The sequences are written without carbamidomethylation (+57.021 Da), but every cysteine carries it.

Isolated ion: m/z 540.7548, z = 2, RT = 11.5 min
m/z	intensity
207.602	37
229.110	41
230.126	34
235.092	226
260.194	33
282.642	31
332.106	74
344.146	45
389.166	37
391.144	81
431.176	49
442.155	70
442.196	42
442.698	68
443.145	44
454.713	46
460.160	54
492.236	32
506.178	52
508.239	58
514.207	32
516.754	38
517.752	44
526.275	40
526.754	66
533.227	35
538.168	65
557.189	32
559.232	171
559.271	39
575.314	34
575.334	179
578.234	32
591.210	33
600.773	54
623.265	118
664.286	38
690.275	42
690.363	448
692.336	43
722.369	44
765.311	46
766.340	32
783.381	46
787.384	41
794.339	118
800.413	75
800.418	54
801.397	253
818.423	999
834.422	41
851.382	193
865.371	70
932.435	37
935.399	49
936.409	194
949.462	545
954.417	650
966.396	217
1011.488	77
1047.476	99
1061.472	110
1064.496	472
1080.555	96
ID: MMQDSEVIK
Reliability: firm
Mods: none; Calculated monoisotopic mass: 1079.4991 Da; Precursor mass error: -3.8 ppm; Share of listed intensity explained: 42%; Bond coverage: 5 of 8; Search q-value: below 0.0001; Source protein: YcxB-like protein domain-containing protein (Amuc_2047, B2UP86); Position in protein: 1-9; Protein's organism: Akkermansia muciniphila
Marked peaks: 235.092 [a2], 260.194 [y2], 332.106 [int(DSE)], 391.144 [b3], 431.176 [int(DSEV)], 506.178 [b4], 575.334 [y5], 690.363 [y6], 800.413 [y7-H2O], 801.397 [y7-NH3], 818.423 [y7], 932.435 [y8-NH3], 949.462 [y8]
Further peaks fit a co-eluting peptide: LDDLDDVM(+15.99)K, 2+, precursor 540.25. Ions: 344.146 [b3], 508.239 [y4], 623.265 [y5], 851.382 [y7]

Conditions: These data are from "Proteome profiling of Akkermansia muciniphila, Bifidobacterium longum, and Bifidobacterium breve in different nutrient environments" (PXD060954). The sample under study is from Akkermansia muciniphila ATCC BAA-835. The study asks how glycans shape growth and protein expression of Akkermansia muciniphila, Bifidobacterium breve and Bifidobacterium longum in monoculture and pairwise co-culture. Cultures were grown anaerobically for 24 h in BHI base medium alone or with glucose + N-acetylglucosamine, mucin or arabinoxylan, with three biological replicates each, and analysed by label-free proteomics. Sample conditions: strain: ATCC BAA-835; treatment: monoculture; medium: BHI base medium; material: cell pellet; time: 24 h. enzyme=trypsin. Data acquired on timsTOF Pro.